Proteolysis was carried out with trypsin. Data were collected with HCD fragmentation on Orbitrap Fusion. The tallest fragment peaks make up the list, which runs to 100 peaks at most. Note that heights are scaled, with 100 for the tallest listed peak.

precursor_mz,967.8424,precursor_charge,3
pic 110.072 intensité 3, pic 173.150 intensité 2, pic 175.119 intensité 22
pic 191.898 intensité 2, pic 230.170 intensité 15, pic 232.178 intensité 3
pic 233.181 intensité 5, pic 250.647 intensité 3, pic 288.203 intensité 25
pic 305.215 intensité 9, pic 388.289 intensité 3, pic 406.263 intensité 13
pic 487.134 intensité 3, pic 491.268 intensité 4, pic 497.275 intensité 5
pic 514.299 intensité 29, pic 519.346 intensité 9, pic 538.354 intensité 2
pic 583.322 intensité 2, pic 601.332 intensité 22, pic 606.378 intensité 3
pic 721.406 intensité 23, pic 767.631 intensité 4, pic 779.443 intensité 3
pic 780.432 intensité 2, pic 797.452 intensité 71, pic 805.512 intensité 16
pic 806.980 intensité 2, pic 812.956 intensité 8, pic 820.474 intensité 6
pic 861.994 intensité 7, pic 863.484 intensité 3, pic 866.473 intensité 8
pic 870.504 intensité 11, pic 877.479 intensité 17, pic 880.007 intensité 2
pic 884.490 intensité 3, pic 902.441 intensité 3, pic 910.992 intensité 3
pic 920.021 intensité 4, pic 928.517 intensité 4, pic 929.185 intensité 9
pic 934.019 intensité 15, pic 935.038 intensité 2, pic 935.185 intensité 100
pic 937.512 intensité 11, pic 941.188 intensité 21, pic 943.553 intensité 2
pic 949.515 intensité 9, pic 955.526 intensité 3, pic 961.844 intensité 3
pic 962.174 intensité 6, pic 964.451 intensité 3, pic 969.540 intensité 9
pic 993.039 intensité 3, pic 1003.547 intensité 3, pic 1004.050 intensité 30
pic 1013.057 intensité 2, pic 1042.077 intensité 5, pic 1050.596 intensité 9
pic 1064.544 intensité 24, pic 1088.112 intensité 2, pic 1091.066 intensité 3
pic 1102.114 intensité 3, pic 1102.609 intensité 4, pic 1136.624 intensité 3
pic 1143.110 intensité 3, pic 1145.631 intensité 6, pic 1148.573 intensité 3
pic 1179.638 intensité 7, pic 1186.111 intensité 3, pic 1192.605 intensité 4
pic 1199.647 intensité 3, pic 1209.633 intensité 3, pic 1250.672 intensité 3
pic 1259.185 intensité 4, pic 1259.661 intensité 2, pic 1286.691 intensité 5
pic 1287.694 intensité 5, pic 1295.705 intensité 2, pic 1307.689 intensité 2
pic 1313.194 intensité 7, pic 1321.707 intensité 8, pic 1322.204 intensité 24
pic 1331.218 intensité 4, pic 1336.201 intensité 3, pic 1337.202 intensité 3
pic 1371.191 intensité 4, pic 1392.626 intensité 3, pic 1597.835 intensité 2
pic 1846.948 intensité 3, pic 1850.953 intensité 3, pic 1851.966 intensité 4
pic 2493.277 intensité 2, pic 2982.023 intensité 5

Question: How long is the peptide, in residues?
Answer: Residues: 20.

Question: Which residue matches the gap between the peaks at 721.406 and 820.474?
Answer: The separation is 99.068, consistent with valine (V) at residue mass 99.068.

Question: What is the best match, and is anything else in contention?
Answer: (tmtpro)-TLSDVEDQK(tmtpro)ELAS(ph)PVSPELR
Match probability: 99%
Next best: none

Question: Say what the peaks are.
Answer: y1 (175.119); y2 (288.203); y4 (514.299); y5 (601.332); y7 (797.452); y8 (964.451); y10 (1148.573); y16(2+) (1091.066); b1 (406.263); b2 (519.346); b3 (606.378); b4 (721.406); b5 (820.474); b6 (949.515); b7 (1064.544); b8 (1192.605); b9(2+) (812.956); b10(2+) (877.479); b11(2+) (934.019); b12(2+) (969.540); y4-17 (497.275); y5-18 (583.322); y7-18 (779.443); y7-17 (780.432); y8-98 (866.473); y9-98 (937.512); y10-98 (1050.596); y11-98 (1179.638); y13-98(2+) (870.504); y16-98(2+) (1042.077); y18-98(2+) (1143.110); y19-98(2+) (1199.647); b13-98(2+) (1004.050); b15-98(2+) (1102.114); b16-98(2+) (1145.631); b16-17(2+) (1186.111); p-98(3+) (935.185); p-18(3+) (961.844); p-17(3+) (962.174); cleaved tag (305.215); b15-98(2+) isotope (1102.609)

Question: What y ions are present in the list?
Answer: y1, y2, y4, y5, y7, y8, y10 and y16.

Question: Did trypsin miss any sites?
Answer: It contains 1, located after K9.